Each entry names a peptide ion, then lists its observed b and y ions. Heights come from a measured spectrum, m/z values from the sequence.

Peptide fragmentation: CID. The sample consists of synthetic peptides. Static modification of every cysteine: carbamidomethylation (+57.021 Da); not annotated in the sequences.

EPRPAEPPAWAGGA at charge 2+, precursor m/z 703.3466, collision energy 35
275.135	9	y4+
383.204	2	b3+
461.214	15	y5+
551.294	4	b5+
566.283	7	b10++
590.299	3	y12++
601.801	31	b11++
629.304	5	y7+
630.312	19	b12++
638.825	6	y13++
658.823	30	b13++
680.336	51	b6+
726.357	100	y8+
855.400	7	y9+
945.479	6	b9+
1023.489	7	y11+
1131.558	5	b10+
1202.595	1	b11+

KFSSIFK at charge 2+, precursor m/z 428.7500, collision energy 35
147.113	7	y1+
225.621	1	b4++
276.171	7	b2+
282.163	2	b5++
294.181	8	y2+
355.697	3	b6++
363.203	3	b3+
364.703	3	y6++
407.265	4	y3+
494.297	5	y4+
563.319	6	b5+
581.329	36	y5+
710.387	15	b6+
728.398	100	y6+

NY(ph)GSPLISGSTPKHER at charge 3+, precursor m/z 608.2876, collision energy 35
285.161	2	y4++
333.688	2	y5++
358.080	16	b2+
415.101	3	b3+
441.220	5	y3+
456.238	3	y8++
499.754	27	y9++
502.133	14	b4+
556.296	10	y10++
569.315	1	y4+
599.186	12	b5+
661.365	66	y12++
666.368	5	y5+
704.881	10	y13++
712.270	2	b6+
733.392	100	y14++
767.416	1	y6+
824.872	3	b15++
825.354	4	b7+
854.448	1	y7+
854.906	34	y15++
911.469	2	y8+
998.501	4	y9+

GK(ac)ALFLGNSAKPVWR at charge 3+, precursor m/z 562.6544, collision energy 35
228.134	10	b2+
299.171	12	b3+
412.255	4	b4+
479.267	1	y8++
507.778	9	y9++
557.319	3	y4+
637.854	28	y11++
672.408	2	b6+
685.414	1	y5+
694.396	36	y12++
729.429	1	b7+
729.914	100	y13++

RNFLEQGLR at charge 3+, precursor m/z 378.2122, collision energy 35
173.116	1	y3++
175.119	11	y1+
237.145	23	y4++
266.156	61	b4++
271.151	4	b2+
288.203	7	y2+
301.666	15	y5++
330.677	76	b5++
345.224	63	y3+
358.208	11	y6++
394.706	48	b6++
418.220	68	b3+
423.217	12	b7++
431.743	2	y7++
473.283	100	y4+
479.759	5	b8++
488.764	2	y8++
531.304	55	b4+
602.326	40	y5+
660.346	26	b5+

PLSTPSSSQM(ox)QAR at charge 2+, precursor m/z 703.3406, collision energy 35
211.144	5	b2+
298.176	5	b3+
374.215	4	y3+
399.224	14	b4+
504.232	25	y9++
521.250	9	y4+
554.756	9	y10++
583.309	5	b6+
598.272	5	y11++
649.309	18	y5+
654.814	11	y12++
670.341	16	b7+
736.341	9	y6+
823.373	9	y7+
885.431	4	b9+
910.405	5	y8+
1007.457	100	y9+
1032.467	2	b10+
1108.505	12	y10+
1160.525	4	b11+
1195.537	25	y11+
1231.562	4	b12+

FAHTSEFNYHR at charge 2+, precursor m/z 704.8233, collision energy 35
312.178	7	y2+
356.172	19	b3+
457.219	12	b4+
475.241	8	y3+
476.717	3	y7++
527.241	6	y8++
544.251	4	b5+
589.284	12	y4+
595.771	100	y9++
631.289	10	y10++
673.294	14	b6+
736.353	25	y5+
820.362	6	b7+
865.395	19	y6+
934.405	8	b8+
952.427	60	y7+
1053.475	54	y8+
1097.469	7	b9+
1190.534	3	y9+
1234.528	10	b10+

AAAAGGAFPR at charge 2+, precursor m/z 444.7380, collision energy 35
143.081	10	b2+
175.119	1	y1+
214.119	26	b3+
272.172	20	y2+
285.156	36	b4+
338.182	2	y7++
342.177	21	b5+
373.701	61	y8++
399.199	10	b6+
409.219	6	y9++
419.240	32	y3+
470.236	21	b7+
490.277	12	y4+
547.299	34	y5+
604.320	100	y6+
617.304	17	b8+
675.357	32	y7+
714.357	2	b9+
746.394	25	y8+

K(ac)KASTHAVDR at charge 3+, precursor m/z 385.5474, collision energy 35
175.119	21	y1+
229.142	3	b4++
279.666	2	b5++
290.146	20	y2+
299.208	39	b2+
348.195	80	b6++
349.683	9	y6++
370.245	23	b3+
389.214	4	y3+
393.199	3	y7++
428.717	46	y8++
433.248	6	b8++
457.277	5	b4+
460.251	100	y4+
490.762	26	b9++
492.765	12	y9++
558.325	7	b5+
597.310	4	y5+
695.383	1	b6+

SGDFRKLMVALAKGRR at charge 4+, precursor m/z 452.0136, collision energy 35
145.061	3	b2+
175.119	5	y1+
258.672	2	y4++
260.088	5	b3+
294.190	2	y5++
334.539	2	y9+++
346.180	3	b6++
350.732	9	y6++
372.234	6	y10+++
386.251	34	y7++
388.242	14	y3+
402.722	25	b7++
414.932	3	y11+++
430.573	24	b12+++
435.785	40	y8++
466.966	5	y12+++
468.242	6	b8++
492.278	6	b14+++
501.305	79	y9++
516.336	100	y4+
517.776	6	b9++
544.312	16	b15+++
553.295	3	b10++
554.331	66	y14+++
557.848	11	y10++
563.257	4	b5+
573.338	51	y15+++
587.374	2	y5+
609.837	2	b11++
621.895	4	y11++
645.355	1	b12++
691.352	10	b6+
804.436	2	b7+

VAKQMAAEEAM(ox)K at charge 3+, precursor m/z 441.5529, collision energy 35
147.113	2	y1+
171.113	12	b2+
247.618	1	y4++
279.657	4	b5++
294.148	7	y2+
299.208	3	b3+
312.139	16	y5++
315.176	29	b6++
347.657	25	y6++
350.694	19	b7++
365.185	21	y3+
383.176	19	y7++
415.215	21	b8++
427.266	9	b4+
479.737	11	b9++
494.228	44	y4+
512.726	4	y9++
515.255	4	b10++
558.307	10	b5+
576.773	100	y10++
588.773	6	b11++
612.292	55	y11++
623.271	53	y5+
629.344	22	b6+
694.308	67	y6+
700.381	12	b7+
765.345	8	y7+
829.424	2	b8+